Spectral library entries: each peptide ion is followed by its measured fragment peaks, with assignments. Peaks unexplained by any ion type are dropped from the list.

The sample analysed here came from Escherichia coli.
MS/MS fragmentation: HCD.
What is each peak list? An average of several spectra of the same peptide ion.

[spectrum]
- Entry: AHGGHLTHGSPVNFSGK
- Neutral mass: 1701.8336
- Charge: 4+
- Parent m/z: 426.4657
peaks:
120.081 | 82% (imm(F))
129.102 | 83% (y(1)-18)
130.086 | 39% (y(1)-17)
147.113 | 49% (y(1))
169.133 | 44% (int. PV-28)
181.108 | 27% (a(2))
186.124 | 17% (y(2)-18)
197.128 | 11% (int. PV)
204.134 | 63% (y(2))
209.103 | 100% (b(2))
234.124 | 20% (int. NF-28)
262.118 | 20% (int. NF)
291.166 | 94% (y(3))
311.171 | 10% (int. PVN)
406.201 | 8% (b(8)^2)
434.712 | 20% (b(9)^2)
438.234 | 43% (y(4))
460.206 | 12% (b(5))
469.223 | 71% (b(10)-18^2)
478.228 | 56% (b(10)^2)
535.250 | 27% (y(5)-17)
552.277 | 72% (y(5))
573.289 | 9% (b(6))
634.319 | 9% (y(6)-17)
651.346 | 11% (y(6))
656.326 | 10% (b(7)-18)
Est. probability: 99%

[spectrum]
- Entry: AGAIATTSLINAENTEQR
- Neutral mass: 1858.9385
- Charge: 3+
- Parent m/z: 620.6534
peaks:
129.066 | 34% (b(2))
155.081 | 35% (int. AT-18)
158.093 | 14% (y(1)-17)
173.092 | 13% (int. AT)
175.119 | 29% (y(1))
186.087 | 15% (int. NA)
199.181 | 61% (int. LI-28)
200.103 | 55% (b(3))
227.175 | 15% (int. LI)
228.135 | 12% (int. IN)
285.193 | 26% (a(4))
303.178 | 48% (y(2))
313.186 | 21% (b(4))
384.224 | 11% (b(5))
432.220 | 23% (y(3))
533.269 | 24% (y(4))
630.286 | 22% (y(5)-17)
647.312 | 90% (y(5))
768.433 | 12% (b(9)-18)
776.354 | 60% (y(6))
847.390 | 63% (y(7))
944.413 | 29% (y(8)-17)
961.437 | 100% (y(8))
1074.518 | 28% (y(9))
Est. probability: 99%

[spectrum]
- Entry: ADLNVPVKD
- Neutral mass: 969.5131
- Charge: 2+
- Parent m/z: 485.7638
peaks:
186.124 | 7% (int. NV-28)
187.071 | 34% (b(2))
214.118 | 5% (int. NV)
228.135 | 26% (int. LN)
228.170 | 5% (int. VK)
262.140 | 65% (y(2))
300.156 | 10% (b(3))
325.223 | 24% (int. PVK)
327.203 | 6% (int. LNV)
343.159 | 8% (int. DLN)
361.211 | 6% (y(3))
414.198 | 12% (b(4))
458.261 | 100% (y(4))
513.264 | 9% (b(5))
557.334 | 78% (y(5))
671.374 | 26% (y(6))
784.457 | 22% (y(7))
899.483 | 11% (y(8))
Est. probability: 99%